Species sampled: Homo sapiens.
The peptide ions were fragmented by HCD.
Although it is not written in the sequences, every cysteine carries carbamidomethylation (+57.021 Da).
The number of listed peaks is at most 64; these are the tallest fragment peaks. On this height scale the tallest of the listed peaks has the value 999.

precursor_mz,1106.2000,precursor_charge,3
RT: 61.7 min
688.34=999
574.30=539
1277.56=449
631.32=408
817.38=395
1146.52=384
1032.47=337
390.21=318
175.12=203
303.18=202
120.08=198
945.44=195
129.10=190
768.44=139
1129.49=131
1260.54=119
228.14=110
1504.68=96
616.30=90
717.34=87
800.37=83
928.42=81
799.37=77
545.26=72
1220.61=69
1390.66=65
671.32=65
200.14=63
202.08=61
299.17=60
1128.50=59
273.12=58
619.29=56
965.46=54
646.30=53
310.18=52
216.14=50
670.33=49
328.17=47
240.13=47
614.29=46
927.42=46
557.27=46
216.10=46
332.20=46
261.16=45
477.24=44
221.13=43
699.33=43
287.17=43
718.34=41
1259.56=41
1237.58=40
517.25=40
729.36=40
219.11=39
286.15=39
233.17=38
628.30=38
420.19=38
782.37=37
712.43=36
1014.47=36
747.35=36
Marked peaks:
mz,ion
175.12,y1+ +R
303.18,y2+ +Q
390.21,y3+ +S
477.24,y4+ +S
574.30,y5+ +P
631.32,y6+ +G
688.34,y7+ +G
817.38,y8+ +E
945.44,y9+ +Q
1032.47,y10+ +S
1146.52,y11+ +N
1277.56,y12+ +M
1504.68,y14+ +NI
287.17,b3+ +ASK
545.26,b5+ +EE
616.30,b6+ +A
717.34,b7+ +T
965.46,b9+ +TF
1237.58,b12+ +SNA
619.29,b12++
286.15,y2-NH3+
557.27,y5-NH3+
614.29,y6-NH3+
670.33,y7-H2O+
671.32,y7-NH3+
799.37,y8-H2O+
927.42,y9-H2O+
928.42,y9-NH3+
1014.47,y10-H2O+
1128.50,y11-H2O+
1129.49,y11-NH3+
1259.56,y12-H2O+
1260.54,y12-NH3+
699.33,b7-H2O+
800.37,b8-H2O+
200.14,int. LN-CO
202.08,int. SN
216.10,int. SQ
216.14,int. SK
219.11,int. FA
228.14,int. LN
233.17,int. LF-CO
261.16,int. LF
273.12,int. SNA
299.17,int. ALN
332.20,int. LFA
420.19,int. FSNA
120.08,immonium F
Candidate peptides:
- ASKEEATTFSNAMLFALNIMNSQEGGPSSQR	90%
Modified residues: none
Formula: C139H222N40O50S2
Theoretical neutral mass: 3315.5500 Da
Intensity explained: 88%